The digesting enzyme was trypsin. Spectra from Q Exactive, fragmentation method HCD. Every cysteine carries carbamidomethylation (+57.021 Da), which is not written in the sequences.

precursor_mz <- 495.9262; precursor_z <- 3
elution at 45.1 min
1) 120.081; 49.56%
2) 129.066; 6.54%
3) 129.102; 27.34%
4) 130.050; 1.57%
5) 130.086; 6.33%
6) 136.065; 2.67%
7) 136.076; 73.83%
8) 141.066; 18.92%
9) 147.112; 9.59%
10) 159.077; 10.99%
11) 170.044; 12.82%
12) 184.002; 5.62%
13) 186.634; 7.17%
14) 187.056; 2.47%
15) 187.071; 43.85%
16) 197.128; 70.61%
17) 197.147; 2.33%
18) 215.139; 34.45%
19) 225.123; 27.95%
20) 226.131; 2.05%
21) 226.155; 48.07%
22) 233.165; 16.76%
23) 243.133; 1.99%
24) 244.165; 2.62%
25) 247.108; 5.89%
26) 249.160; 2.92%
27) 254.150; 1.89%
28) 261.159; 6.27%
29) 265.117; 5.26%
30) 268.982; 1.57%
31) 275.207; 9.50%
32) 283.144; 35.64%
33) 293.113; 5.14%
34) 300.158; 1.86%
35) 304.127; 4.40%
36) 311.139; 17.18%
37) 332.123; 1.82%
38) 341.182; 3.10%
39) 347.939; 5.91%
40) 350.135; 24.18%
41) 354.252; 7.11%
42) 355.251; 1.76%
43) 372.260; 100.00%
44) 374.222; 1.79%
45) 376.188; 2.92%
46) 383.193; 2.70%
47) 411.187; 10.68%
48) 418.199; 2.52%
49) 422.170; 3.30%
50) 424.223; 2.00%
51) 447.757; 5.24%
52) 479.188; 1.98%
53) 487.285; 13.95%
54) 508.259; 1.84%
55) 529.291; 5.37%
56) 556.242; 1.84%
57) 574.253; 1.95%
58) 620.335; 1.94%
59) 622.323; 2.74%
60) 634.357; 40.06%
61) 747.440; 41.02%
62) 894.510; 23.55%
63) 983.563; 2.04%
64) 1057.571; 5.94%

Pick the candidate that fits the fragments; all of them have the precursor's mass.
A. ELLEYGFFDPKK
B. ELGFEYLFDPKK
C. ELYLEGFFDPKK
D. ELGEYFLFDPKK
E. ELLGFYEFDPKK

It's D: ELGEYFLFDPKK. The b and y ions that match come to 8 for A, 11 for B, 8 for C, 15 for D and 8 for E.

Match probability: 0.99
Identified fragments:
120.081	imm(F)
129.102	y1-H2O
130.086	y1-NH3
136.076	imm(Y)
147.112	y1
159.077	internal GE-CO
186.634	y3²⁺
187.071	internal GE
215.139	a2
225.123	b2-H2O
226.155	internal PK
233.165	internal FL-CO
243.133	b2
261.159	internal FL
265.117	internal EY-CO
275.207	y2
283.144	internal YF-CO
293.113	internal EY
300.158	b3
311.139	internal YF
332.123	internal GEY-H2O
341.182	internal DPK
350.135	internal GEY
354.252	y3-H2O
372.260	y3
374.222	y6²⁺
376.188	internal LFD
411.187	b4-H2O
424.223	internal YFL
447.757	y7²⁺
487.285	y4
529.291	y8²⁺
574.253	b5-H2O
622.323	y10²⁺
634.357	y5
747.440	y6
894.510	y7
1057.571	y8